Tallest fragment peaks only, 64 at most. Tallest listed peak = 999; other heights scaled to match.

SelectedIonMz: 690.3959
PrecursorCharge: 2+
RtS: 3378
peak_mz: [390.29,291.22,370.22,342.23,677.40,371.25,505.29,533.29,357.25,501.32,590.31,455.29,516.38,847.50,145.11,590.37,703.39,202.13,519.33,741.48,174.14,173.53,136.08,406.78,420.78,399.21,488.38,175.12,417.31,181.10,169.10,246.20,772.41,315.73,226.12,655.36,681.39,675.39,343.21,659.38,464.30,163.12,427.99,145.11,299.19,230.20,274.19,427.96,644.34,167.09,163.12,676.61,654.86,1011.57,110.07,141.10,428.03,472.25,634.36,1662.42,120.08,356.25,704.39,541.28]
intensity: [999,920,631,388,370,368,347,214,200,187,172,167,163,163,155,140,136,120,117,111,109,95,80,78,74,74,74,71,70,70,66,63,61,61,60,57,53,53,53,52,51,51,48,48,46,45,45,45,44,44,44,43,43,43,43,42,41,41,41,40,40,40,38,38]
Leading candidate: (itraq4)-GPAYGLSAEVK(itraq4)
ID confidence: 99%
Modifications: an iTRAQ 4-plex tag on the N-terminus and an iTRAQ 4-plex tag on K11; Precursor error: +5.2 ppm; Protein match: Calponin-1 (CNN1, P51911); Position in protein: 9-19; Taxon: Homo sapiens; Stretches of unproven order: none
Ions assigned: 136.08 = immonium Y, 141.10 = int. PA-CO, 169.10 = int. PA, 174.14 = a1, 202.13 = b1, 274.19 = y1-NH3, 291.22 = y1, 299.19 = b2, 342.23 = a3, 370.22 = b3, 390.29 = y2, 501.32 = y3-H2O, 505.29 = a4, 519.33 = y3, 533.29 = b4, 590.31 = b5, 590.37 = y4, 659.38 = y5-H2O, 675.39 = a6, 677.40 = y5, 681.39 = parent-H2O++, 703.39 = b6, 772.41 = b7-H2O, 847.50 = y7

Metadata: The sample material stems from Homo sapiens. Experimental condition: material: brain vessel tissue; groups in itraq mix: control and three intracranial aneurysm subgroups (pooled). The digesting enzyme was trypsin. Tandem mass spectra were obtained on LTQ Orbitrap by means of HCD fragmentation.